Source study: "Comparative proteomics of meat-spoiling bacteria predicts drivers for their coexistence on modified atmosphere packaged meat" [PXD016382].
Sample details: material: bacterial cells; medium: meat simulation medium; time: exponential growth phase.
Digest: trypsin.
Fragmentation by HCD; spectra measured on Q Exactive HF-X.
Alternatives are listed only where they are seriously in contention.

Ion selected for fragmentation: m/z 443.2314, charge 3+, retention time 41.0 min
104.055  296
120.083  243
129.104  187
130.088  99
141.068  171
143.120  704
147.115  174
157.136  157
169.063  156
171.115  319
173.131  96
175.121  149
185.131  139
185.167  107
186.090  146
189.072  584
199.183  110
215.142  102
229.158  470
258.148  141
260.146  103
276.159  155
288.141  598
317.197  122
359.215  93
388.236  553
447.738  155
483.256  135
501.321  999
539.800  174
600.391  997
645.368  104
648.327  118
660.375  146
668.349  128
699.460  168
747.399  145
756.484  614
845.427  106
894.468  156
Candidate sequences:
1) ANPSVADHLFEK 30%
2) ANPTVADHLFDK 25%
3) something unlisted 45%
Observed mass: 1326.672 Da
Peak annotations (top candidate):
| m/z | ion |
|---|---|
| 120.083 | immonium F |
| 130.088 | y1-NH3 |
| 147.115 | y1 |
| 169.063 | b2-NH3 |
| 186.090 | b2 |
| 258.148 | y2-H2O |
| 260.146 | y4-NH3 2+ |
| 276.159 | y2 |